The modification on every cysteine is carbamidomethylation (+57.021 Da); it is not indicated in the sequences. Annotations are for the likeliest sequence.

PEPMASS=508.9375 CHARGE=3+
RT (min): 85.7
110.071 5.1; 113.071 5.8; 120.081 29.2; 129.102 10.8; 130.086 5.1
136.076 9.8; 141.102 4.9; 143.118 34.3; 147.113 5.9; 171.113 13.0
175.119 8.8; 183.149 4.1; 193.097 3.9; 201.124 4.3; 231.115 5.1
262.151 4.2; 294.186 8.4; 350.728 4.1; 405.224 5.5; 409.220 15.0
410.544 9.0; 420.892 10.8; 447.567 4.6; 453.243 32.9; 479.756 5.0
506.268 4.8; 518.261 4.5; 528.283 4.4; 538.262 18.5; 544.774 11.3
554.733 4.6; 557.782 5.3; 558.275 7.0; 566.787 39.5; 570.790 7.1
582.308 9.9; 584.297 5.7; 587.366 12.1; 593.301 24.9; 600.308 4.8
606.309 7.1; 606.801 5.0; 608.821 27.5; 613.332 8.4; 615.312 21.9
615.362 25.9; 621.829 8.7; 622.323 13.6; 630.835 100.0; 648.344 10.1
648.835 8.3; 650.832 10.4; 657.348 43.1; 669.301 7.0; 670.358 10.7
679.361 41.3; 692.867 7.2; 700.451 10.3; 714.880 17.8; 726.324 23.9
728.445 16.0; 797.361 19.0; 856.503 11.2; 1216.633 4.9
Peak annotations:
mz,ion
175.119,y(1)
262.151,y(2)
409.220,y(3)
538.262,y(4)
669.301,y(5)
726.324,y(6)
797.361,y(7)
405.224,b(3)
615.362,b(5)
728.445,b(6)
856.503,b(8)
231.115,b(2)-18
587.366,a(5)
700.451,a(6)
120.081,imm(F)
Possible sequences: {"FTRPIIAGMEFSR": 0.99}
Modified residues: none
Formula: C69H109N19O18S
Mass error: -0.8 ppm
Neutral mass: 1523.791 Da
Stretches of unproven order: F1-R3, P4-I5

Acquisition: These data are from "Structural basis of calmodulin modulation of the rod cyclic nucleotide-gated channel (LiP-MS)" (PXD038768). The origin of the sample is Bos taurus. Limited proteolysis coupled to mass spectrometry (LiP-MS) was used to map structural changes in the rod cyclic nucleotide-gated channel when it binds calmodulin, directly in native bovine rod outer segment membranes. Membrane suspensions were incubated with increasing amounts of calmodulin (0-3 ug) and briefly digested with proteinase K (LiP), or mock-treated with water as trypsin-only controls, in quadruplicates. Peptides were produced with trypsin as the protease. Fragment spectra were generated by HCD and measured on Orbitrap Exploris 480.